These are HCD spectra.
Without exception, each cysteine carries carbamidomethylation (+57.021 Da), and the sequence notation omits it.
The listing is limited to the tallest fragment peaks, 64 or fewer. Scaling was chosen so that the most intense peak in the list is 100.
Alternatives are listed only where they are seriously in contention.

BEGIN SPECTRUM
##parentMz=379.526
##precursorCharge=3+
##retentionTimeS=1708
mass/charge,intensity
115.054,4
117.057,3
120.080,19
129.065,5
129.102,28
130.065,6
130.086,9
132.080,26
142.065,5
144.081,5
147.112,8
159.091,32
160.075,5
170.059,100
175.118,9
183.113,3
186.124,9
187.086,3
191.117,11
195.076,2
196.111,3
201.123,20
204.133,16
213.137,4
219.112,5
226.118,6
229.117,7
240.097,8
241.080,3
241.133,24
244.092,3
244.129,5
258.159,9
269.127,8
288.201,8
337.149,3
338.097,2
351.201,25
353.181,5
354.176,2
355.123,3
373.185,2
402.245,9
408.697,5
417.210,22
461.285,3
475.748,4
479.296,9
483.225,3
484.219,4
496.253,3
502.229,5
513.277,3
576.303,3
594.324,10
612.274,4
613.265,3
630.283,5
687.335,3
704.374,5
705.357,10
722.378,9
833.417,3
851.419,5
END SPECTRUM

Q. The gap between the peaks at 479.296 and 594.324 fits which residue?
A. Gap: 115.028 | Match: aspartate (D) | Residue mass: 115.027

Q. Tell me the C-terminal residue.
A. Residue: lysine (K).

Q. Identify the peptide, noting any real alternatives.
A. WVEQDKFGK
Estimated confidence: secure, 99%

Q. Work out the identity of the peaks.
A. imm. W at 159.091, y1-18 at 129.102, y3 at 351.201, y7-18^2 at 417.210, imm. F at 120.080, y2 at 204.133, y5 at 594.324, y6-17 at 705.357, a2 at 258.159, y4 at 479.296, y2-18 at 186.124, y6 at 722.378, y1-17 at 130.086, y1 at 147.112, y7 at 851.419, y6-17^2 at 353.181, y6-18 at 704.374, y8^2 at 475.748, y7-18 at 833.417, y4-18 at 461.285